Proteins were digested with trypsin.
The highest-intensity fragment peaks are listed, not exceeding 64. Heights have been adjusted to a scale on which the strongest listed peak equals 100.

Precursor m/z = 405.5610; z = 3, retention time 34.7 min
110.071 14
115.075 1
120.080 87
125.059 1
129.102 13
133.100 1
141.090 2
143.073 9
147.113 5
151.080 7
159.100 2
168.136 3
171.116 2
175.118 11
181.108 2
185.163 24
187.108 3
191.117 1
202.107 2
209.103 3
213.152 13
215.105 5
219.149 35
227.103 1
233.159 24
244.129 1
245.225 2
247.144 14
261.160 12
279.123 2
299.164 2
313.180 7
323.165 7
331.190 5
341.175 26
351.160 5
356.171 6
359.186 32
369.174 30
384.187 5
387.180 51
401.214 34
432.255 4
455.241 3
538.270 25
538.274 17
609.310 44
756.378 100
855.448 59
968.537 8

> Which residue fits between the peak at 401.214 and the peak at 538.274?
The match is histidine (H): gap 137.060, residue mass 137.059.

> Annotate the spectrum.
175.118: y1 +R
401.214: y3 +PE
538.274: y4 +H
609.310: y5 +A
756.378: y6 +F
855.448: y7 +V
968.537: y8 +I
247.144: b2 +VF
384.187: y3-NH3
219.149: a2
181.108: internal AH-CO
209.103: internal AH
227.103: internal PE
261.160: internal FI
356.171: internal FAH
455.241: internal VFAH
110.071: imm(H)
120.080: imm(F)

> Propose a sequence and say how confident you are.
VFIVFAHPER
How sure: 99%

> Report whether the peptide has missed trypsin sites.
None.

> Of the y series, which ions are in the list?
y1, y3, y4, y5, y6, y7 and y8.

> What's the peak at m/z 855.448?
The ion observed at m/z 855.448 is y7. It represents the last 7 residues (VFAHPER), charge 1+.

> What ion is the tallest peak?
It is y6 at m/z 756.378: the last 6 residues (FAHPER), charge 1+.